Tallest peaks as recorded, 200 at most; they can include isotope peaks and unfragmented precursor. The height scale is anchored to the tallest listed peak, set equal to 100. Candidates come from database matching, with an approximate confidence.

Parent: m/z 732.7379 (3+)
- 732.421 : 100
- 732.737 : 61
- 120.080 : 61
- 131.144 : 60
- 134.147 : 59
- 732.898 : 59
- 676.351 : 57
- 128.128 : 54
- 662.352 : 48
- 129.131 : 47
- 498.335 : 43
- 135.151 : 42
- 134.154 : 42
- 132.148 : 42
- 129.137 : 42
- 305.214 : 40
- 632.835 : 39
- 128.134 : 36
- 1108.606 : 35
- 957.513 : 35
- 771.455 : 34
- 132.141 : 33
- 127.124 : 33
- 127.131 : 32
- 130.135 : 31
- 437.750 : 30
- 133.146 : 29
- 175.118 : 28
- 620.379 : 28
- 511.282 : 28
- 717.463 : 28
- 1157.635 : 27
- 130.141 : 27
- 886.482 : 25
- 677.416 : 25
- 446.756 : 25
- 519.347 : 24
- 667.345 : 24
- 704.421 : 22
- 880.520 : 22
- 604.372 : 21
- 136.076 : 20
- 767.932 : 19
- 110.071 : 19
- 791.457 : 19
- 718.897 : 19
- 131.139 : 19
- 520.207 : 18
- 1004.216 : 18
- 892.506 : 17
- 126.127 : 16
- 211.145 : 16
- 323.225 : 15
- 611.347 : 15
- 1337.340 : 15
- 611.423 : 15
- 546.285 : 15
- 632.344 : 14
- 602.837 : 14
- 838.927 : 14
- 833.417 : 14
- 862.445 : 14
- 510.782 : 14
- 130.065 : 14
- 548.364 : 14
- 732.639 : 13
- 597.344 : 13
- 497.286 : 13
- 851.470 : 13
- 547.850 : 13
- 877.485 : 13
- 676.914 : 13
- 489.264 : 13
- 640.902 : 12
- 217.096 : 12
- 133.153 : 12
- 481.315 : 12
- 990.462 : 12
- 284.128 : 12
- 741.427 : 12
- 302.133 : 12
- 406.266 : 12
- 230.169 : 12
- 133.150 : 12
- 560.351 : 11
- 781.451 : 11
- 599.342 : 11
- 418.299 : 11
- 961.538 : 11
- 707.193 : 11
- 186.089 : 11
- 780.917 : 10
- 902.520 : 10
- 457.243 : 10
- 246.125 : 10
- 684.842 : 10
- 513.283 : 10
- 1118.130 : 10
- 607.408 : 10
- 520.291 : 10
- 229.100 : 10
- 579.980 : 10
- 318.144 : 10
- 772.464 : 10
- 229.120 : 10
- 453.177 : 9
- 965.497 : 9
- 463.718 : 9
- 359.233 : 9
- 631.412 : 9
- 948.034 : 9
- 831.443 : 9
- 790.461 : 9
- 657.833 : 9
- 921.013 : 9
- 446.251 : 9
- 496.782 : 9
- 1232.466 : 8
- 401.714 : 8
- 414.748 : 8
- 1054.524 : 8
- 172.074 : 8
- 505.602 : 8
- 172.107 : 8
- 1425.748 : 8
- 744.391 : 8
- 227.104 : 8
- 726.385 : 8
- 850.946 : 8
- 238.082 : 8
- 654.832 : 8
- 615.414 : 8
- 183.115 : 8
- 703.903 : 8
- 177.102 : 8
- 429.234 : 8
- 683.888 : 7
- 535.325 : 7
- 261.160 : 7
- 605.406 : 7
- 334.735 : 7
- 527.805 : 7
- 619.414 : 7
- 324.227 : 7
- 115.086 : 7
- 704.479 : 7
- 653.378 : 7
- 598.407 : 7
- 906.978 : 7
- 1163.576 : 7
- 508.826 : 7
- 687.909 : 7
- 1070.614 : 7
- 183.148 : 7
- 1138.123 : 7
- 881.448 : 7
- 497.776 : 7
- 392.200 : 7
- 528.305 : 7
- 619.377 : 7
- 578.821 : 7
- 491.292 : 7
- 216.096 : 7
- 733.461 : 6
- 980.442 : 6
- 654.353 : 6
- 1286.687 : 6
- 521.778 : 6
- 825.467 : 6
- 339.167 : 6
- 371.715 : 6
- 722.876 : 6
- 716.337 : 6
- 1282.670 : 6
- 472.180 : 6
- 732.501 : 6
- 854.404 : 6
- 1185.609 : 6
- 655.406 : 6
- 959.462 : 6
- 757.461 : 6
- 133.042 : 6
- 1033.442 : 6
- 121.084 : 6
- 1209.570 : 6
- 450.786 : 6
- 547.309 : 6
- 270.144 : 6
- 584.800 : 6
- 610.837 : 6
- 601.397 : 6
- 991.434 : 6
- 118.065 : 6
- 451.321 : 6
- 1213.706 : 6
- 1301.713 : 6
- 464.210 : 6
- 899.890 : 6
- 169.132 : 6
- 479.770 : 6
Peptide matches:
- [TMTpro]-TLTGNTFSLADC[Carbamidomethyl]IPLLR (very strong)
PTMs: a TMTpro tag on the N-terminus and carbamidomethylation on C12 | Formula: C91[13C]7H163N23[15N]2O29S | Intensity explained: 40% | Stretches of unproven order: T3-G4, S8-L9, P14-L16
Peak identities: 120.080: immonium F, 121.084: immonium F isotope, 126.127: reporter, 127.124: reporter, 127.131: reporter, 128.128: reporter, 128.134: reporter, 129.131: reporter, 129.137: reporter, 130.135: reporter, 130.141: reporter, 131.139: reporter, 131.144: reporter, 132.141: reporter, 132.148: reporter, 133.042: immonium C(cam), 133.146: reporter, 133.150: reporter, 133.153: reporter, 134.147: reporter, 134.154: reporter, 135.151: reporter, 175.118: y1, 305.214: intact tag, 324.227: IPL internal, 406.266: b1, 481.315: y4-NH3, 498.335: y4, 519.347: b2, 611.423: y5, 677.416: b4, 732.737: precursor 3+, 771.455: y6, 772.464: y6 isotope, 791.457: b5, 886.482: y7, 892.506: b6, 957.513: y8, 1108.606: b8-H2O, 1157.635: y10, 1286.687: y11-H2O, 1425.748: b11

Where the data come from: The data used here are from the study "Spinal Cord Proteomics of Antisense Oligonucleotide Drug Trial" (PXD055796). The sample analysed here came from Homo sapiens. Urea lysis, LysC/trypsin digestion, HLB desalting, TMT labelling with a pooled internal standard per batch, high-pH reversed-phase offline fractionation, nano C18 180-min gradient, data-dependent HCD MS/MS on Orbitrap Astral. Sample details: run type: fraction series; material: spinal cord tissue; extract: high-pH reversed-phase peptide fraction; fraction: 24. The sample was digested using trypsin. Fragmentation: HCD; instrument: Orbitrap Astral.